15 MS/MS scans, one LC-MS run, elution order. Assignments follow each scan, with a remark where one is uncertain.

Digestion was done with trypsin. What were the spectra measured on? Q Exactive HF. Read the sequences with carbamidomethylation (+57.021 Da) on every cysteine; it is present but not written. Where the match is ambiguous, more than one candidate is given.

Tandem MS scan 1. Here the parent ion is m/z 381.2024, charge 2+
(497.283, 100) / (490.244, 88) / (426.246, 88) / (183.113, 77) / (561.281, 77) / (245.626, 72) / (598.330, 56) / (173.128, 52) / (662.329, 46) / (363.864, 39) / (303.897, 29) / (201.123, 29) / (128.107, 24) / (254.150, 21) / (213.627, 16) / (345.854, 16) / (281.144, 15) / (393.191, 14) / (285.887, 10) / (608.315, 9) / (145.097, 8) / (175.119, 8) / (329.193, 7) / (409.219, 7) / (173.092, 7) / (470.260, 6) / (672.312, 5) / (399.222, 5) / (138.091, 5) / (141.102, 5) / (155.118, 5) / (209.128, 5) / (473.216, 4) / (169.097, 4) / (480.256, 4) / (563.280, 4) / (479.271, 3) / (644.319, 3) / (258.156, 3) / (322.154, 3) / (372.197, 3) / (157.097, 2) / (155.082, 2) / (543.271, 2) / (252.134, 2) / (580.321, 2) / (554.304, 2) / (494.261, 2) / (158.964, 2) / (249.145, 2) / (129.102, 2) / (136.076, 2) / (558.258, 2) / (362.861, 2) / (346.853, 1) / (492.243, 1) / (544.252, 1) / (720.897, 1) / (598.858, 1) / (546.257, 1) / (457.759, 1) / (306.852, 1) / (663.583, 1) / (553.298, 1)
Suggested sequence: unknown

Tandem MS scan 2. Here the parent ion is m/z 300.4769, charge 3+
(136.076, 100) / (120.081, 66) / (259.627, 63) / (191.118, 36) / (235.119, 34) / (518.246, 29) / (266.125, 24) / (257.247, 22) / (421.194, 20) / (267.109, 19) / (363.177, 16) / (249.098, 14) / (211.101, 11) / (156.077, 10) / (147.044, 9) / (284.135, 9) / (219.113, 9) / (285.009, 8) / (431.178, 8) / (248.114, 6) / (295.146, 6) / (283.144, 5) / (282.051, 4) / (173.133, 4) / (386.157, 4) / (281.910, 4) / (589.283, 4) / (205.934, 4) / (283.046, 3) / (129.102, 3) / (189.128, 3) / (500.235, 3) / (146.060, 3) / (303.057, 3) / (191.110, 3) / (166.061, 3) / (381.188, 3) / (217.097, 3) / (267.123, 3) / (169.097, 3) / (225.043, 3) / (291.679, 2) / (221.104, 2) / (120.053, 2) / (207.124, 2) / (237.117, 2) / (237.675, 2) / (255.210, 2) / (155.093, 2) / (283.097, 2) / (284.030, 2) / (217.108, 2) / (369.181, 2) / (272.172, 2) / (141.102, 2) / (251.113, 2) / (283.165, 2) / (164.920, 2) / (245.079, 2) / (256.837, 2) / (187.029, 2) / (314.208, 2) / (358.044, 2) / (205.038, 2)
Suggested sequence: no reliable match

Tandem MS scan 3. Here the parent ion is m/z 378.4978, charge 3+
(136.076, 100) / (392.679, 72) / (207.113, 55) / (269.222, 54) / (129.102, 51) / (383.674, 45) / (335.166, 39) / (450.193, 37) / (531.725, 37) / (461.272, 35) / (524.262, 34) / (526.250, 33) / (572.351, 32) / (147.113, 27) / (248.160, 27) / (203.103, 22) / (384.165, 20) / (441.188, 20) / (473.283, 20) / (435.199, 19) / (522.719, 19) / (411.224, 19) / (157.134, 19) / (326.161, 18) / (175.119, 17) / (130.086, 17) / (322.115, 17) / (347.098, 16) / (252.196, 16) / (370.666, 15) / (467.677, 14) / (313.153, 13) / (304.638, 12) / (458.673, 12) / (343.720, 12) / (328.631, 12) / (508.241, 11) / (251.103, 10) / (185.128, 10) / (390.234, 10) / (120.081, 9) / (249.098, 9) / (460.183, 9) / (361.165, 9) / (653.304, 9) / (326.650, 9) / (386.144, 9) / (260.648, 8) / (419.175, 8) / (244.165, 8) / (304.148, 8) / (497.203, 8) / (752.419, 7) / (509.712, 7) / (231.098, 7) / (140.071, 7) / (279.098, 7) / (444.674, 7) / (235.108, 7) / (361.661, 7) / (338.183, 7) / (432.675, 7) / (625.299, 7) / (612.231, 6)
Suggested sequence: none found

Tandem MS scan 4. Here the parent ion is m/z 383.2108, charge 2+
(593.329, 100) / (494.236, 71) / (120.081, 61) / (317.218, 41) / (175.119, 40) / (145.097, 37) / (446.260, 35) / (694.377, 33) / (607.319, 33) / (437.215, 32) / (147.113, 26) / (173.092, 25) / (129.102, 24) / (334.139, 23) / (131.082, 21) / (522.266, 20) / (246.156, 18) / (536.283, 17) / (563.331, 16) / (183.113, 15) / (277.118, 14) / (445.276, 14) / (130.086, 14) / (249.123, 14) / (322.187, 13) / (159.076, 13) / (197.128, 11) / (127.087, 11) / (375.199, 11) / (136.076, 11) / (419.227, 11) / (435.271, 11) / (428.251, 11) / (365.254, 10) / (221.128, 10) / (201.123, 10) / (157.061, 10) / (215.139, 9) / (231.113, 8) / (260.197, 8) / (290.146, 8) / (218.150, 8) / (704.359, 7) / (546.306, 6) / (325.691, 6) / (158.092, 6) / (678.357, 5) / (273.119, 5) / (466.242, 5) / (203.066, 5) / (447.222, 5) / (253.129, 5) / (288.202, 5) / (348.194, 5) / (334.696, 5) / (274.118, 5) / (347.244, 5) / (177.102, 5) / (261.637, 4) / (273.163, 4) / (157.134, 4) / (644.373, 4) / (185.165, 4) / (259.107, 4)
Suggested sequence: ATFEGLK (0.95)
Mods: none
Mass error: +0.3 ppm
Residues the ladder does not order: none
Marked peaks:
(593.329, 100) "y5" / (494.236, 71) "unassigned" / (120.081, 61) "imm(F)" / (317.218, 41) "y3" / (175.119, 40) "unassigned" / (145.097, 37) "a2" / (446.260, 35) "y4" / (694.377, 33) "y6" / (607.319, 33) "unassigned" / (437.215, 32) "unassigned" / (147.113, 26) "y1" / (173.092, 25) "b2" / (129.102, 24) "y1-H2O" / (334.139, 23) "int. FEG" / (131.082, 21) "unassigned" / (522.266, 20) "unassigned" / (246.156, 18) "unassigned" / (536.283, 17) "unassigned" / (563.331, 16) "unassigned" / (183.113, 15) "unassigned" / (277.118, 14) "unassigned" / (445.276, 14) "unassigned" / (130.086, 14) "y1-NH3" / (249.123, 14) "unassigned" / (322.187, 13) "unassigned" / (159.076, 13) "unassigned" / (197.128, 11) "unassigned" / (127.087, 11) "unassigned" / (375.199, 11) "unassigned" / (136.076, 11) "unassigned" / (419.227, 11) "unassigned" / (435.271, 11) "unassigned" / (428.251, 11) "y4-H2O" / (365.254, 10) "unassigned" / (221.128, 10) "unassigned" / (201.123, 10) "unassigned" / (157.061, 10) "unassigned" / (215.139, 9) "unassigned" / (231.113, 8) "unassigned" / (260.197, 8) "y2" / (290.146, 8) "unassigned" / (218.150, 8) "unassigned" / (704.359, 7) "unassigned" / (546.306, 6) "unassigned" / (325.691, 6) "unassigned" / (158.092, 6) "unassigned" / (678.357, 5) "unassigned" / (273.119, 5) "unassigned" / (466.242, 5) "unassigned" / (203.066, 5) "unassigned" / (447.222, 5) "int. FEGL" / (253.129, 5) "unassigned" / (288.202, 5) "unassigned" / (348.194, 5) "unassigned" / (334.696, 5) "unassigned" / (274.118, 5) "unassigned" / (347.244, 5) "unassigned" / (177.102, 5) "unassigned" / (261.637, 4) "unassigned" / (273.163, 4) "unassigned" / (157.134, 4) "unassigned" / (644.373, 4) "unassigned" / (185.165, 4) "unassigned" / (259.107, 4) "unassigned"

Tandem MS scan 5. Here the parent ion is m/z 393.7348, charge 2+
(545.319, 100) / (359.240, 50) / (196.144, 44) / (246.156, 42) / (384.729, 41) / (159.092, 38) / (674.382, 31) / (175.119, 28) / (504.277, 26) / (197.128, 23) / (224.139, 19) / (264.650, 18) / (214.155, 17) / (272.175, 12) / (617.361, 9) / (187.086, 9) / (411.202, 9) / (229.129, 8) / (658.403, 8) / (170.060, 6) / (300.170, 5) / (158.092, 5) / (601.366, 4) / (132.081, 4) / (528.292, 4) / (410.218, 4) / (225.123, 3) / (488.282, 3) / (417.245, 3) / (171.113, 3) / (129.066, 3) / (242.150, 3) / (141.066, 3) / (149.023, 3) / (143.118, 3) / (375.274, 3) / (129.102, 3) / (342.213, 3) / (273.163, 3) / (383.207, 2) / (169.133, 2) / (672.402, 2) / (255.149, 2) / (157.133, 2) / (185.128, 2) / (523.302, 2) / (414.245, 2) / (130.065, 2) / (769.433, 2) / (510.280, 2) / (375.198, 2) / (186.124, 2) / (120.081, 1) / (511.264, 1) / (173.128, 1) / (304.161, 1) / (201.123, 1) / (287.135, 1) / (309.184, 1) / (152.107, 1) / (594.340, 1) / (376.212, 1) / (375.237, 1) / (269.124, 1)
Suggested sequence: not identified

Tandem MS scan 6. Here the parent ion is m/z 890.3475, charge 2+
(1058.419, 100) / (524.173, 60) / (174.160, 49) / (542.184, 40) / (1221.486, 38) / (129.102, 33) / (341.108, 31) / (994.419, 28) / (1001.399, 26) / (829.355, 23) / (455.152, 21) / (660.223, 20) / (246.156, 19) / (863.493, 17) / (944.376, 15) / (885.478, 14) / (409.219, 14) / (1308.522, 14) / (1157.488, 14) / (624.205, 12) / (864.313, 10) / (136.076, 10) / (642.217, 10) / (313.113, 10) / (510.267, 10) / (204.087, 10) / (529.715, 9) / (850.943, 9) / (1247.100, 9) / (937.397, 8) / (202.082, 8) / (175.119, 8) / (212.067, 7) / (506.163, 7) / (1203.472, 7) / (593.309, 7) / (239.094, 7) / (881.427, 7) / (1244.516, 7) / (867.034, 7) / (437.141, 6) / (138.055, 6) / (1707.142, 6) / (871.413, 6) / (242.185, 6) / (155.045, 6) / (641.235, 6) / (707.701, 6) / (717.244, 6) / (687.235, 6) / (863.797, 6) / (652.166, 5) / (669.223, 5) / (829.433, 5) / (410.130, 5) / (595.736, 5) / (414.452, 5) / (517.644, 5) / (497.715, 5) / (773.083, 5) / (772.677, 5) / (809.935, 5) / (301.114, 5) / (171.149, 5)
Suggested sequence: no peptide assigned

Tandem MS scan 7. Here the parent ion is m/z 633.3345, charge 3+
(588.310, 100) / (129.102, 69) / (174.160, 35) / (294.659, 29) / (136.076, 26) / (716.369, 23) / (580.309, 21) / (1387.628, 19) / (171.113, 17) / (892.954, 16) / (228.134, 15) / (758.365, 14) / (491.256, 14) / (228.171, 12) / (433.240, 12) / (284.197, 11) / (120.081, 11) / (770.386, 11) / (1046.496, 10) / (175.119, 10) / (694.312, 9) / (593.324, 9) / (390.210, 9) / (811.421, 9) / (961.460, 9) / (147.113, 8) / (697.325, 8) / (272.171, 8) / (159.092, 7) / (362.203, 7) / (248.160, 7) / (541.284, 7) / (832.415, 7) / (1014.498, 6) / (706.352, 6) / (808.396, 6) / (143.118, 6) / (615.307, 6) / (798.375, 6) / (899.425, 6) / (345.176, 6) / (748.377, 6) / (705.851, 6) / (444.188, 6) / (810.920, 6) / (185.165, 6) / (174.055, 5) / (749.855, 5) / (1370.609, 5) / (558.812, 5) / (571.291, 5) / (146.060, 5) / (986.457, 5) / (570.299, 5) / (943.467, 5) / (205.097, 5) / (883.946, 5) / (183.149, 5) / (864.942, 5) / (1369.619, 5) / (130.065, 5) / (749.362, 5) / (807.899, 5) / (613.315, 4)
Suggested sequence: not identified

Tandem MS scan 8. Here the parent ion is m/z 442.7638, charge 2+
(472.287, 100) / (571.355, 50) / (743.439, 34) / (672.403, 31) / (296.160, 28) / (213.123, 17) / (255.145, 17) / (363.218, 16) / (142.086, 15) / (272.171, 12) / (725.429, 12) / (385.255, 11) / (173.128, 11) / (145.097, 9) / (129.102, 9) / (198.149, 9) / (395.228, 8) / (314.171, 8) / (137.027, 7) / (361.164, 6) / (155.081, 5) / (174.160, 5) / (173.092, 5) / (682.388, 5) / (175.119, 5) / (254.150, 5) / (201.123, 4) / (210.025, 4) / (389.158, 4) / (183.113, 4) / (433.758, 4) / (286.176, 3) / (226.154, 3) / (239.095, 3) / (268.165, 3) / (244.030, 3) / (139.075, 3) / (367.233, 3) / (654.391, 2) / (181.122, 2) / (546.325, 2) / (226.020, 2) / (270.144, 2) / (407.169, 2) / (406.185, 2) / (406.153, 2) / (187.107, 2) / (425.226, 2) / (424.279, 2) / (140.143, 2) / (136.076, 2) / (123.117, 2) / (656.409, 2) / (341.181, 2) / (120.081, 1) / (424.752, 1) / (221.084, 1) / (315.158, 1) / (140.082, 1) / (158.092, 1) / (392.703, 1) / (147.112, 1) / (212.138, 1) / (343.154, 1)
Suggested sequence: unassigned

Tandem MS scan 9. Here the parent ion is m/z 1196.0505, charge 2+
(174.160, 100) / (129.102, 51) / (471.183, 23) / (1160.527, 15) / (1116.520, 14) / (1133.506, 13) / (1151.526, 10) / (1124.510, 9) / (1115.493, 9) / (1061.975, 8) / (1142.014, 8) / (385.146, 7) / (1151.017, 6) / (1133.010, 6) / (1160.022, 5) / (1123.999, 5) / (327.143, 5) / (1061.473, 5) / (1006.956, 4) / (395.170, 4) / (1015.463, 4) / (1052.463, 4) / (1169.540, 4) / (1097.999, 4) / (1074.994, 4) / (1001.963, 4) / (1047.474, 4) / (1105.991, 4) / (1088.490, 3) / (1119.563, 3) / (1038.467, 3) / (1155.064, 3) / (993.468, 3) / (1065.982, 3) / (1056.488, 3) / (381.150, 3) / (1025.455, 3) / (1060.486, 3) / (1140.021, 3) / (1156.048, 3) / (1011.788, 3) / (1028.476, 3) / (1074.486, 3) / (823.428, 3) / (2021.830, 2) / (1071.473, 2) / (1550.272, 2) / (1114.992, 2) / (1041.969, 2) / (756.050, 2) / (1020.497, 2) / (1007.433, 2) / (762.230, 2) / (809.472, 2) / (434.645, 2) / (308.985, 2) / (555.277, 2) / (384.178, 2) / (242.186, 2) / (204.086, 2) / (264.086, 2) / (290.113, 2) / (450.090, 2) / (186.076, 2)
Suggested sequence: unknown

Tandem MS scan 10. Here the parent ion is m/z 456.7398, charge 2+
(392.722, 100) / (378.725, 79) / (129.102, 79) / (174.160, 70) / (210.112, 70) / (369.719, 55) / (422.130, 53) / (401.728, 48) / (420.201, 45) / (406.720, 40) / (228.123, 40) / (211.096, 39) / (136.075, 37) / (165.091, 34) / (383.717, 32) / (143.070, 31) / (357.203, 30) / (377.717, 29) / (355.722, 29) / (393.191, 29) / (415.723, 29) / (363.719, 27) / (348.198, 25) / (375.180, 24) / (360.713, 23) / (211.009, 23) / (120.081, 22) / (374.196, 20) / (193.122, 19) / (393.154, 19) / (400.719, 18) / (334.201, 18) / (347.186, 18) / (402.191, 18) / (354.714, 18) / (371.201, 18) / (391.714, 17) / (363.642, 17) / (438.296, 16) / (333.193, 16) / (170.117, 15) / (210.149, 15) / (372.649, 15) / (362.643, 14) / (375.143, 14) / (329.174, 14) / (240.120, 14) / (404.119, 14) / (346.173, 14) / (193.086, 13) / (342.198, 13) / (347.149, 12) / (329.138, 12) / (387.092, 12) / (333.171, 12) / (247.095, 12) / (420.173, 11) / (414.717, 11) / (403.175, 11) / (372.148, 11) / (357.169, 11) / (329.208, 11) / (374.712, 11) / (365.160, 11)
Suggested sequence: no reliable match

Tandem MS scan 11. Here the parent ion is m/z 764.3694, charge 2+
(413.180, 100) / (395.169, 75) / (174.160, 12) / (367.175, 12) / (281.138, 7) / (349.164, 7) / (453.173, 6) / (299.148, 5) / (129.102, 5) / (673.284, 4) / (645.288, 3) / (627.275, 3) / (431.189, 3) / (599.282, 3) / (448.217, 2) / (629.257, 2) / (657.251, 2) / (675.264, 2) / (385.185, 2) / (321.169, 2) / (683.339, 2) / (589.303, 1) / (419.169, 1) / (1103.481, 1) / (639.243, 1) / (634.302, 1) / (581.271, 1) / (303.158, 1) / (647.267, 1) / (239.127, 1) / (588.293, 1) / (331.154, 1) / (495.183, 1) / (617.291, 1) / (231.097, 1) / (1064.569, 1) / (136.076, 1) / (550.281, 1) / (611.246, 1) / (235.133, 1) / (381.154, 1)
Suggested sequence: no reliable match

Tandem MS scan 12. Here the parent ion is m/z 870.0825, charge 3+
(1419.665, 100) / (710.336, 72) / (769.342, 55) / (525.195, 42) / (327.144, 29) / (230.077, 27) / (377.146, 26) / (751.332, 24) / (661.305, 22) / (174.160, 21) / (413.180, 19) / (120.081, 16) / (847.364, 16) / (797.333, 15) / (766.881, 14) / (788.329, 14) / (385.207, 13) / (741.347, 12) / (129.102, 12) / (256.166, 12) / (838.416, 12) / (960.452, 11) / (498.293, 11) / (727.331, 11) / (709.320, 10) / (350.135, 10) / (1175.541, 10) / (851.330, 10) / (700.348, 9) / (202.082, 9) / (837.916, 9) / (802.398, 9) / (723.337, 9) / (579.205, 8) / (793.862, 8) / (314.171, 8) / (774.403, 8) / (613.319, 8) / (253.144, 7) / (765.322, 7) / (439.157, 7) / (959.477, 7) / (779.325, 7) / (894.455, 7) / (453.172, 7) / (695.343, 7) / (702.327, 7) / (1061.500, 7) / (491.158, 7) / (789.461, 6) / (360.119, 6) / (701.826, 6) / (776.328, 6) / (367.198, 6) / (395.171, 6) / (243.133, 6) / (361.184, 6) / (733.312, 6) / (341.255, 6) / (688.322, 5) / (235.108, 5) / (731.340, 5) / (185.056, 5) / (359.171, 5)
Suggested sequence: unknown

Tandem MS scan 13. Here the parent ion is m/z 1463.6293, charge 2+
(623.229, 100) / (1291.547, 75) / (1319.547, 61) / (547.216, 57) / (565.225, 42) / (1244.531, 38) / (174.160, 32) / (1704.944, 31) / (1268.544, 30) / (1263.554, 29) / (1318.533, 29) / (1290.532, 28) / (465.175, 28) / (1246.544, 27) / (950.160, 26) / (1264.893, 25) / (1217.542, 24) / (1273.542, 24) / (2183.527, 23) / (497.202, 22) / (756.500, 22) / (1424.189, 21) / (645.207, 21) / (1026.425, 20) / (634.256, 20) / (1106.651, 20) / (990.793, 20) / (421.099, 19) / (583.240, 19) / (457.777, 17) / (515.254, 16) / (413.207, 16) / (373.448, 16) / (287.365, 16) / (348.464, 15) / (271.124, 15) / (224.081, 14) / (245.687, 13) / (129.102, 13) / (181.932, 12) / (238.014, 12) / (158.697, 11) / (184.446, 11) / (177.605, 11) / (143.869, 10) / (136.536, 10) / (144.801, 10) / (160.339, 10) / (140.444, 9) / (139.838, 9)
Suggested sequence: none found

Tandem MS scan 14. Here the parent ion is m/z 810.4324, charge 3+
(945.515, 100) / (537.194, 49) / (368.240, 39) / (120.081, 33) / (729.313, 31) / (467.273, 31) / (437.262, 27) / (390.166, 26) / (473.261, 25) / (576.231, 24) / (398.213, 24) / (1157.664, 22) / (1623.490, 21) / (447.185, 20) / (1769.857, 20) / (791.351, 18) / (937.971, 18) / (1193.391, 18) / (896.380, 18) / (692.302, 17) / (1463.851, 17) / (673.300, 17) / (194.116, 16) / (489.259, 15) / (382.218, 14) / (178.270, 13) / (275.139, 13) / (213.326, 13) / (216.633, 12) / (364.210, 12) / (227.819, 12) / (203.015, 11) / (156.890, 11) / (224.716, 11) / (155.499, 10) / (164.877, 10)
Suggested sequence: unidentified

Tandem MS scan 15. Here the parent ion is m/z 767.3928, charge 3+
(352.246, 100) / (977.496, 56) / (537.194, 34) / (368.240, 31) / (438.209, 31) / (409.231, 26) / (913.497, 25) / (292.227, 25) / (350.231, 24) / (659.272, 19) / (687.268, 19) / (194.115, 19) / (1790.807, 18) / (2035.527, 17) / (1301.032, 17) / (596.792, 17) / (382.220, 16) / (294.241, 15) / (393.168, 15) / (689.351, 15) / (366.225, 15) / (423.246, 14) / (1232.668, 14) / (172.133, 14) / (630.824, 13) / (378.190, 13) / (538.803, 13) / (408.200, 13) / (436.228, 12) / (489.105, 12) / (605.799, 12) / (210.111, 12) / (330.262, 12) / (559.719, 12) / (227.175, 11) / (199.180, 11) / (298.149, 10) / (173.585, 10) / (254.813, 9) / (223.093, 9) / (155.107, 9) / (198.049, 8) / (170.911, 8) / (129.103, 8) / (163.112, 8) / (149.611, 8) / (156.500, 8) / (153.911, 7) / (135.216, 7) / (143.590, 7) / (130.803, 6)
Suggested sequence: no peptide assigned